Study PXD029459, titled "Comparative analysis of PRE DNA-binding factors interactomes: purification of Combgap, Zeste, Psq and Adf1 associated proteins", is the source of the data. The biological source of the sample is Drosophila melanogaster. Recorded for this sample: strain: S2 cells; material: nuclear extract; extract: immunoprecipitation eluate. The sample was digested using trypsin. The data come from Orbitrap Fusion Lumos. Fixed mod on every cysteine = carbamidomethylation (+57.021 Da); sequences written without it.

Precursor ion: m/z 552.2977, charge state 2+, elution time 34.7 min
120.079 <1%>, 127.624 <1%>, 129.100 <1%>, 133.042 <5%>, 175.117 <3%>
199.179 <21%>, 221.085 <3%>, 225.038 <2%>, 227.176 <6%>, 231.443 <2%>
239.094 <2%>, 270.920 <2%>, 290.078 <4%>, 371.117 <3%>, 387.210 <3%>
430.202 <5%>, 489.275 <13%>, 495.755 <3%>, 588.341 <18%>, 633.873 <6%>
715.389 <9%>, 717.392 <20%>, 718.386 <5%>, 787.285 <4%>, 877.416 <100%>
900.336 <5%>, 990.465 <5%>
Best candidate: LLCEVSNLR
Probability correct: 0.99
Not ruled out: none
Mods: only the fixed ones
Precursor mass error: +0.3 ppm
Explained intensity: 80%
Protein match: RE02556p (Iqsec, Q5U159)
Protein positions: 102-110
Organism: Drosophila melanogaster
Fragment assignments:
120.079 <1%> <none>, 127.624 <1%> <none>, 129.100 <1%> <none>, 133.042 <5%> <immonium C(cam)>, 175.117 <3%> <y1>
199.179 <21%> <a2>, 221.085 <3%> <none>, 225.038 <2%> <none>, 227.176 <6%> <b2>, 231.443 <2%> <none>
239.094 <2%> <none>, 270.920 <2%> <none>, 290.078 <4%> <int. CE>, 371.117 <3%> <none>, 387.210 <3%> <b3>
430.202 <5%> <y7-H2O 2+>, 489.275 <13%> <y4>, 495.755 <3%> <y8 2+>, 588.341 <18%> <y5>, 633.873 <6%> <none>
715.389 <9%> <none>, 717.392 <20%> <y6>, 718.386 <5%> <none>, 787.285 <4%> <none>, 877.416 <100%> <y7>
900.336 <5%> <none>, 990.465 <5%> <none>